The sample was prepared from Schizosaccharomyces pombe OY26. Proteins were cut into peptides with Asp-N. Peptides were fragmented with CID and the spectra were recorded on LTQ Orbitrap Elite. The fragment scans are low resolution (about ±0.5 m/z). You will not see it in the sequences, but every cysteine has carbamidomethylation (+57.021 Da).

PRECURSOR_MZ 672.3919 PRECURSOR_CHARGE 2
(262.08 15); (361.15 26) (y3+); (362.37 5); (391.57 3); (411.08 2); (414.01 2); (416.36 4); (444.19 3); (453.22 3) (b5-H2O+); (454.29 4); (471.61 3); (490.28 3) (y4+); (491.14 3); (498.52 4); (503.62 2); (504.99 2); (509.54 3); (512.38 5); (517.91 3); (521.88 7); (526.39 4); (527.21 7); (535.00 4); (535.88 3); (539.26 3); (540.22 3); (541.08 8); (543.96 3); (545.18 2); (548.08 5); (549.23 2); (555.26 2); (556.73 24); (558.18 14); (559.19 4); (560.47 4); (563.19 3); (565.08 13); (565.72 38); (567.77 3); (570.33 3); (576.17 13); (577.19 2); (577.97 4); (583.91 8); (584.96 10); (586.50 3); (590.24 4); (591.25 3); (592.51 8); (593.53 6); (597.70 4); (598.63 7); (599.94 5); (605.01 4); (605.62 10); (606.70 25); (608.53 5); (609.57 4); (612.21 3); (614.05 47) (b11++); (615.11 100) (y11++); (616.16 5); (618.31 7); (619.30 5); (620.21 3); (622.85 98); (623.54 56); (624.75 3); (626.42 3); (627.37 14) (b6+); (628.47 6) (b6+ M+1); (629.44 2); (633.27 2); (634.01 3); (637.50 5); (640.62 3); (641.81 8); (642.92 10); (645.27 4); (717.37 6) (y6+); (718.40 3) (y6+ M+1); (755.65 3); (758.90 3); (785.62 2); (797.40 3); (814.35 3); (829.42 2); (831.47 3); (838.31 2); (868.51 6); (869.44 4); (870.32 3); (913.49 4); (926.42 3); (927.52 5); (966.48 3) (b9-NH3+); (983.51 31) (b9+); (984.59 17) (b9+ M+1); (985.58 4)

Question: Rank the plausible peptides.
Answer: DAVKGRKVESRV (99%)

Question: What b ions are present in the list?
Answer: b6, b9 and b11.